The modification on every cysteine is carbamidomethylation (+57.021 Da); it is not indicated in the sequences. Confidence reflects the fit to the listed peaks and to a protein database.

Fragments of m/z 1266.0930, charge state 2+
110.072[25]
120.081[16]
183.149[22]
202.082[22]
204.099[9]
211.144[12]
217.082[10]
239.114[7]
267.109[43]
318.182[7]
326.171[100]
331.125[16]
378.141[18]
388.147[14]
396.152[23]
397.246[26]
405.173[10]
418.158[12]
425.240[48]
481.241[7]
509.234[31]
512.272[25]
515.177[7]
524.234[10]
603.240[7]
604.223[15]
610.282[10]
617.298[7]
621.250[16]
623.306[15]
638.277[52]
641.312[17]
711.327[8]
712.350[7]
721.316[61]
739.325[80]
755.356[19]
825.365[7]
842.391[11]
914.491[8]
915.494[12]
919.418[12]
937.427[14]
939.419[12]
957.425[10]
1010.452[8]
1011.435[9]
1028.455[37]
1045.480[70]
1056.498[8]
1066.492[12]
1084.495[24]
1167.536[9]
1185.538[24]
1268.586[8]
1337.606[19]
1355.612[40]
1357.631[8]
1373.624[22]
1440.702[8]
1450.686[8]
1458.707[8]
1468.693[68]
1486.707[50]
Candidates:
* HEELETPTFTTSIPIDVSENSNA 99%
Elemental formula: C108H167N27O43; Bonds covered: 13 of 22; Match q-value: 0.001; Precursor neutral mass: 2530.171 Da; Specificity: one end was not made by the enzyme
Fragment ions: y(2) 204.099; y(4) 405.173; y(6) 621.250; y(10) 1045.480; b(2) 267.109; b(3) 396.152; b(4) 509.234; b(5) 638.277; b(6) 739.325; b(8) 937.427; b(9) 1084.495; b(10) 1185.538; b(12) 1373.624; b(13) 1486.707; y(4)-NH3 388.147; y(6)-H2O 603.240; y(6)-NH3 604.223; y(10)-NH3 1028.455; b(3)-H2O 378.141; b(6)-H2O 721.316; b(8)-H2O 919.418; b(9)-H2O 1066.492; b(10)-H2O 1167.536; b(11)-H2O 1268.586; b(12)-H2O 1355.612; b(13)-H2O 1468.693; a(2) 239.114; a(4) 481.241; a(5) 610.282; a(6) 711.327; a(9) 1056.498; a(13) 1458.707; int. IP-CO 183.149; int. NS 202.082; int. IP 211.144; int. SE 217.082; int. PID 326.171; int. SEN 331.125; int. SENS 418.158; int. PIDV 425.240; int. PIDVS 512.272; int. PIDVSE 641.312; immonium H 110.072; immonium F 120.081

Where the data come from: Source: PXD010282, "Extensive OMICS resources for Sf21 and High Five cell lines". Species in the dataset: Spodoptera frugiperda and Trichoplusia ni. Sample conditions: strain: Sf21; material: cells; extract: tryptic peptides, high pH reversed-phase prefractionated; method: MaxQuant Andromeda peak list, HCD FTMS. Proteolysis: trypsin. Where isotope peaks gave a fragment's charge, it was converted to its singly charged m/z.